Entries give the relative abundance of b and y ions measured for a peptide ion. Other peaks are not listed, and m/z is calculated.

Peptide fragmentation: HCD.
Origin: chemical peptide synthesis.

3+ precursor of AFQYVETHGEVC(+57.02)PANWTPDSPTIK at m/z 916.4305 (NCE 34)
147.113 7 "y1+"
219.113 14 "b2+"
260.197 5 "y2+"
347.171 23 "b3+"
361.245 2 "y3+"
379.208 8 "y7++"
429.732 1 "y8++"
458.297 31 "y4+"
510.235 9 "b4+"
545.329 39 "y5+"
581.762 2 "b10++"
609.303 5 "b5+"
660.356 6 "y6+"
663.838 3 "y12++"
738.346 2 "b6+"
757.409 100 "y7+"
839.393 3 "b7+"
858.457 43 "y8+"
945.417 2 "b16++"
954.949 1 "y17++"
976.452 6 "b8+"
1033.474 5 "b9+"
1044.536 18 "y9+"
1145.497 2 "b20++"
1158.579 17 "y10+"
1162.516 30 "b10+"
1201.060 1 "y21++"
1229.616 6 "y11+"
1244.547 3 "b22++"
1261.585 28 "b11+"
1326.669 19 "y12+"
1421.615 21 "b12+"
1486.699 3 "y13+"
1589.705 3 "b14+"
1703.748 4 "b15+"

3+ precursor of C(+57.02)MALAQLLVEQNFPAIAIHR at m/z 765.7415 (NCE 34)
175.119 17 "y1+"
292.078 25 "b2+"
312.178 13 "y2+"
363.116 49 "b3+"
389.240 8 "y7++"
425.262 9 "y3+"
476.200 8 "b4+"
496.299 19 "y4+"
547.237 6 "b5+"
609.383 9 "y5+"
648.346 2 "y11++"
675.295 12 "b6+"
680.420 12 "y6+"
777.473 100 "y7+"
788.379 17 "b7+"
901.463 7 "b8+"
910.513 2 "y16++"
924.541 23 "y8+"
1000.532 3 "b9+"
1038.584 26 "y9+"
1166.643 18 "y10+"
1295.686 31 "y11+"
1394.754 17 "y12+"
1507.838 7 "y13+"
1620.922 2 "y14+"

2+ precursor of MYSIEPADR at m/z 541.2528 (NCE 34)
175.119 28 "y1+"
229.622 2 "y4++"
290.146 1 "y2+"
294.143 2 "y5++"
295.111 13 "b2+"
361.183 1 "y3+"
382.143 9 "b3+"
458.236 59 "y4+"
587.278 27 "y5+"
700.362 20 "y6+"
721.323 1 "b6+"
787.394 100 "y7+"
950.458 23 "y8+"